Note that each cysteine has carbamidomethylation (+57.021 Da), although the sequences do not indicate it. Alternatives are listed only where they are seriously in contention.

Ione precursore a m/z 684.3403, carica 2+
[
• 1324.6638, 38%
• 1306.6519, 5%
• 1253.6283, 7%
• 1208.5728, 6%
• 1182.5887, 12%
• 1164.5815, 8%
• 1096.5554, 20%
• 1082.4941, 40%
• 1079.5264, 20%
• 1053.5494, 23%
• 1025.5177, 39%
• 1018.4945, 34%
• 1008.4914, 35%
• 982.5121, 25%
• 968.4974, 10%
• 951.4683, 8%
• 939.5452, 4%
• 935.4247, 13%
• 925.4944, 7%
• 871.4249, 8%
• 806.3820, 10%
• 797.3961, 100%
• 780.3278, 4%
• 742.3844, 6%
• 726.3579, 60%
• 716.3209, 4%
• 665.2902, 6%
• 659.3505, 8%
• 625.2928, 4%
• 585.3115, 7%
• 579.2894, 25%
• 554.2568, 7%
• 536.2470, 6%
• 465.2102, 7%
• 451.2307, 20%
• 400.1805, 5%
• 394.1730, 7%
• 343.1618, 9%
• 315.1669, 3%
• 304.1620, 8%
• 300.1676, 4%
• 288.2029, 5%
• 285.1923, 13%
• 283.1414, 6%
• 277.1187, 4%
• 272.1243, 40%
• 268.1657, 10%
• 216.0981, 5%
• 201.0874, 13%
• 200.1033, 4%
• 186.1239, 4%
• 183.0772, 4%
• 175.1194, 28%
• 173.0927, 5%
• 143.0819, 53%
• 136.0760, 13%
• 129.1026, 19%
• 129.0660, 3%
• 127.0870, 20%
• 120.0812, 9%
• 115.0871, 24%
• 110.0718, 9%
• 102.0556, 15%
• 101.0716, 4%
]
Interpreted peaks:
- y1, 175.1194
- y2, 304.1620
- y3, 451.2307
- y4, 579.2894
- y5, 726.3579
- y6, 797.3961
- y7, 968.4974
- y8, 1025.5177
- y9, 1096.5554
- b2, 143.0819
- b3, 272.1243
- b4, 343.1618
- b5, 400.1805
- y7-NH3, 951.4683
- y8-NH3, 1008.4914
- y9-NH3, 1079.5264
- y10-NH3, 1208.5728
- b6-NH3, 554.2568
- b7-NH3, 625.2928
- a2, 115.0871
- a4, 315.1669
- internal AG, 129.0660
- internal AE-CO, 173.0927
- internal AE-H2O, 183.0772
- internal AE, 201.0874
- internal FE, 277.1187
- internal AGK(+43.01), 300.1676
- imm Q, 101.0716
- imm E, 102.0556
- imm F, 120.0812
Potential peptides:
1. AAEAGK(+43.01)AFQFER (prob. 0.90)
Monoisotopic mass: 1366.6630 Da
Error: +2.3 ppm
Share of listed intensity explained: 59%
Backbone bonds with an ion: 10 of 11
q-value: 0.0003
Measured neutral mass: 1366.666 Da
Order taken from the database: none

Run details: The sample was sourced from Enterobacter cloacae. Conditions of this sample: strain: ATCC 23355; material: cell lysate; extract: streptavidin enrichment of click-labelled proteins. enzyme=trypsin. MS instrument: Q Exactive Plus. Fragment peaks have been charge-reduced to 1+ wherever their charge could be determined.